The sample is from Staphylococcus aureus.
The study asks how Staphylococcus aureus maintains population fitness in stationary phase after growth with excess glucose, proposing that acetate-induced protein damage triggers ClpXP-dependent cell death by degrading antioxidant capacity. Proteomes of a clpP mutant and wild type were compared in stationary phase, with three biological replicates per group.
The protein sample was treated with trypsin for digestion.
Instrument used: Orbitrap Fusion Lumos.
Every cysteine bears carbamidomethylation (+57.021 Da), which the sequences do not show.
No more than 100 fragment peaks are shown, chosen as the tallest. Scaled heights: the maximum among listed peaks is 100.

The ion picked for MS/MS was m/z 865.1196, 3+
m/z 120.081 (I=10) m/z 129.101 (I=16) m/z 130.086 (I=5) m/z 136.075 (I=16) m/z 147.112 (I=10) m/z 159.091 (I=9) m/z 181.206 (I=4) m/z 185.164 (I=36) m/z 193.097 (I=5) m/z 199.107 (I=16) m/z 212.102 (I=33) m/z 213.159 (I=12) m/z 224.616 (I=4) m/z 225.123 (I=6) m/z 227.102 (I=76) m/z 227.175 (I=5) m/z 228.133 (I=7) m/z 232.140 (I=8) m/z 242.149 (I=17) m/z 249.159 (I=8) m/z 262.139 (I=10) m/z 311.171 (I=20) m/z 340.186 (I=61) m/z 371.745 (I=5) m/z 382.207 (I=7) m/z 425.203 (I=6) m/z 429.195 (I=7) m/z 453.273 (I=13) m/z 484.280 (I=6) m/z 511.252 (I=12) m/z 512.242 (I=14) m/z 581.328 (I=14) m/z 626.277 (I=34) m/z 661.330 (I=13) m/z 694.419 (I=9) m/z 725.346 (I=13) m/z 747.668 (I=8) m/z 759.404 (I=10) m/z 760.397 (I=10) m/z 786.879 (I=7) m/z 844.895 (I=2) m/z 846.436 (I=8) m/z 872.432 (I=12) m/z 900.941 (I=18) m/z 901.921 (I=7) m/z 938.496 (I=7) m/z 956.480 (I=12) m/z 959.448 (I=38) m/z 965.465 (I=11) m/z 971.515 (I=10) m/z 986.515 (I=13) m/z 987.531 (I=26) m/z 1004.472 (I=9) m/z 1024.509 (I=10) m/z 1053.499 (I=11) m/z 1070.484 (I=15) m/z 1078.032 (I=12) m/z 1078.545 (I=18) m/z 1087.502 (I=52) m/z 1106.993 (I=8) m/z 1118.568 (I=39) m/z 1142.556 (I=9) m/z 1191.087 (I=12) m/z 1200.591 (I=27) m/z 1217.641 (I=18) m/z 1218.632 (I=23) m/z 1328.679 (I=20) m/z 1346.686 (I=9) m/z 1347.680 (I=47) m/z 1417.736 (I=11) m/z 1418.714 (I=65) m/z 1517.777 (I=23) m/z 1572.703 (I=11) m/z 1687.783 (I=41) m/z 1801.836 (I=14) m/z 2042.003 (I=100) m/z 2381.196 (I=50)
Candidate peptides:
* LVPEILQIDEDKIQSFVNSYDK 99%
Modifications: none
Calculated monoisotopic mass: 2592.3323 Da
Explained intensity: 56%
Cleavages seen: 17 of 21
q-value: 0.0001
Protein match: Oligopeptidase F (SAV1000, A0A0H3JQU5)
Residues: 114-135
Measured neutral mass: 2592.337 Da
Specificity: one end was not made by the enzyme
Order taken from the database: L1-V2, L6-Q7, E10-D11, S15-F16
Identified fragments: 2042.003 y(17); 227.102 PE internal; 340.186 PEI internal; 1087.502 y(9); 2381.196 y(20); 1687.783 y(14); 959.448 y(8); 185.164 a(2); 626.277 y(5); 1200.591 y(10); 1328.679 y(11); 900.941 y(15)++; 242.149 LQ internal; 129.101 y(1)-H2O; 136.075 Y immonium; 199.107 PE-CO internal; 1070.484 y(9)-NH3; 581.328 PEILQ internal; 512.242 y(4); 725.346 y(6); 453.273 PEIL internal; 1191.087 y(20)++; 213.159 b(2); 1078.032 y(18)++; 262.139 y(2); 147.112 y(1); 120.081 F immonium; 1142.556 y(19)++; 786.879 y(13)++; 425.203 y(3); 130.086 y(1)-NH3; 227.175 IL internal